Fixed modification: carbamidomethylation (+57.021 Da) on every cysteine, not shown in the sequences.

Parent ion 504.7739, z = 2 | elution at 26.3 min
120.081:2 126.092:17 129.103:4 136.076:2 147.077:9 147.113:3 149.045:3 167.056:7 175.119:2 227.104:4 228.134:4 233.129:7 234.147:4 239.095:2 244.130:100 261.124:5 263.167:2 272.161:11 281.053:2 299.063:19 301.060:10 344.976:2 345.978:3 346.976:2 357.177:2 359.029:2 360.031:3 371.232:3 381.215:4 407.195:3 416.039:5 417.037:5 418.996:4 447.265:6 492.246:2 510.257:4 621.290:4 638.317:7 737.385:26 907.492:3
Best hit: [Acetyl]-TKVQEFSK
P(correct): 95%
Elemental formula: C45H73N11O15
Theoretical neutral mass: 1007.5288 Da
Share of listed intensity explained: 25%
Bonds covered: 6 of 7
From protein: Protein AKNAD1 (AKNAD1, Q5T1N1)
Position in protein: 393-400
Organism: Homo sapiens
Residues the ladder does not order: T1-K2
What each peak is: 737.39 = y6, 272.16 = b2, 638.32 = y5, 510.26 = y4, 381.22 = y3, 621.29 = y5-NH3, 234.15 = y2, 129.10 = y1-H2O, 147.11 = y1, 371.23 = b3, 357.18 = int. VQE, 120.08 = F immonium, 492.25 = y4-H2O

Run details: Sample source (organism): Homo sapiens. Proteins were proteolysed with trypsin. Ions fragmented via HCD.